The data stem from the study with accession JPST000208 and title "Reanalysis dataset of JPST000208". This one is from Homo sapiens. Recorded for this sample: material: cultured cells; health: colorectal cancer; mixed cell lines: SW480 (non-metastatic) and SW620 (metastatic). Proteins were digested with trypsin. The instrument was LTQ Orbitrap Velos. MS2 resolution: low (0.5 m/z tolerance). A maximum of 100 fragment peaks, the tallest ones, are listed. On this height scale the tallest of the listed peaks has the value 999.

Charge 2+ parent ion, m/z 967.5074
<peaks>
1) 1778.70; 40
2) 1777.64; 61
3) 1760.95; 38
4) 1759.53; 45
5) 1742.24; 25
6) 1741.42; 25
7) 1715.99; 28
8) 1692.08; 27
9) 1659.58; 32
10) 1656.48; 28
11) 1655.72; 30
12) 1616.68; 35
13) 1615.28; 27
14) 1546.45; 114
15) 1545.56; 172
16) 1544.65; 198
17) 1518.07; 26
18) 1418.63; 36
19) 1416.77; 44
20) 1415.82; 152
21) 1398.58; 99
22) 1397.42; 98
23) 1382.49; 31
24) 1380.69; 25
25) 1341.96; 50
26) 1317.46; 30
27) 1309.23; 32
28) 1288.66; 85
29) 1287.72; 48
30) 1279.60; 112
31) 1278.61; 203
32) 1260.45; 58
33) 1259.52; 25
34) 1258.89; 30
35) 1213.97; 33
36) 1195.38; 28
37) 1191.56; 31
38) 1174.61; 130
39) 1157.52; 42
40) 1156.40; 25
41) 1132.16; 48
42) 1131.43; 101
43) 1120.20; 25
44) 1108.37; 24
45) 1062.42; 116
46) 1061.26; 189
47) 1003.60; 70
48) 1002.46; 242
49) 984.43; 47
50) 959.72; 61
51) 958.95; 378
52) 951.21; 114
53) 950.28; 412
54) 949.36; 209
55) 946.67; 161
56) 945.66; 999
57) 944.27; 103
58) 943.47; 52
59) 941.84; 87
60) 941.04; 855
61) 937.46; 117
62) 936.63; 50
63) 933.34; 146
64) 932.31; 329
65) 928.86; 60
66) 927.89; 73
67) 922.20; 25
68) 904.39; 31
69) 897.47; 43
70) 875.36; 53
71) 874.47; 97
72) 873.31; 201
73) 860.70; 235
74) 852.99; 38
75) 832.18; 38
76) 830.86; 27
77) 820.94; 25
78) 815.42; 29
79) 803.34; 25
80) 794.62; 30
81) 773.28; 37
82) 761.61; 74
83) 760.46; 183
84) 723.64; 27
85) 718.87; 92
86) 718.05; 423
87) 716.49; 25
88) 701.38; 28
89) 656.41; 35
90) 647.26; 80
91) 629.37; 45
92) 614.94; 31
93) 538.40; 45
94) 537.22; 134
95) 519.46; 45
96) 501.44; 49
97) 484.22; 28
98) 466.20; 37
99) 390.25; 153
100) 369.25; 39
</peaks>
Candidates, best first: {"TLGVERFEEILQEAGSR": "99%"}
Chemical formula: C83H136N24O29 | Protein match: Anion exchange protein 2 (SLC4A2, P04920) | Location: 41-57 | Precursor neutral mass: 1933.000 Da | Stretches of unproven order: T1-L2, G3-E5, A14-R17
Fragment ions:
390.25  y4
647.26  y6
760.46  y7
873.31  y8
1002.46  y9
1131.43  y10
1278.61  y11
718.05  y12++
860.70  y15++
656.41  b6
803.34  b7
932.31  b8
1061.26  b9
1174.61  b10
1287.72  b11
1415.82  b12
1544.65  b13
984.43  y9-H2O
1157.52  b10-NH3
1398.58  b12-NH3
1655.72  b15-NH3
958.95  precursor-H2O++
761.61  y7 isotope
874.47  y8 isotope
933.34  b8 isotope
1003.60  y9 isotope
1062.42  b9 isotope
1279.60  y11 isotope
1545.56  b13 isotope